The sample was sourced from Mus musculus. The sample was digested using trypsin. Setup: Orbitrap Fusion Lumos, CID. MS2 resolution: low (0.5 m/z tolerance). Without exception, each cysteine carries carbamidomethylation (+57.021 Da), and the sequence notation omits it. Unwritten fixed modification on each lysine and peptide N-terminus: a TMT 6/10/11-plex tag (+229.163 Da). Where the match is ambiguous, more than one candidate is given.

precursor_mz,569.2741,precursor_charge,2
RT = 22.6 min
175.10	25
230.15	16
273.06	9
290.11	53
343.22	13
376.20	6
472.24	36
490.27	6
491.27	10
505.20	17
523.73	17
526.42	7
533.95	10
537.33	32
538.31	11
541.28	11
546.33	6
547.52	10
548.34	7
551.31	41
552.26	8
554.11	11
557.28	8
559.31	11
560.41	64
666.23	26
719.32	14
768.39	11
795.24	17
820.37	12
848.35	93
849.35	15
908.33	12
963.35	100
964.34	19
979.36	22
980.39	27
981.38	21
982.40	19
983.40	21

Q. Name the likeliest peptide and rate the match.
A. LESCEDR - 98%

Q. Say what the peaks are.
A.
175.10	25 [y1]
230.15	16 [n/a]
273.06	9 [y2-NH3]
290.11	53 [y2]
343.22	13 [b1]
376.20	6 [n/a]
472.24	36 [b2]
490.27	6 [n/a]
491.27	10 [n/a]
505.20	17 [n/a]
523.73	17 [n/a]
526.42	7 [n/a]
533.95	10 [n/a]
537.33	32 [n/a]
538.31	11 [n/a]
541.28	11 [b3-H2O]
546.33	6 [n/a]
547.52	10 [n/a]
548.34	7 [n/a]
551.31	41 [n/a]
552.26	8 [n/a]
554.11	11 [n/a]
557.28	8 [n/a]
559.31	11 [b3]
560.41	64 [prec-H2O 2+]
666.23	26 [y5]
719.32	14 [b4]
768.39	11 [n/a]
795.24	17 [y6]
820.37	12 [a5]
848.35	93 [b5]
849.35	15 [b5 iso1]
908.33	12 [n/a]
963.35	100 [b6]
964.34	19 [b6 iso1]
979.36	22 [n/a]
980.39	27 [n/a]
981.38	21 [n/a]
982.40	19 [n/a]
983.40	21 [n/a]

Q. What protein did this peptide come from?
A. Dystonin (Dst, Q91ZU6), residues 1078 to 1084.

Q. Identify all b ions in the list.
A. b1, b2, b3, b4, b5 and b6.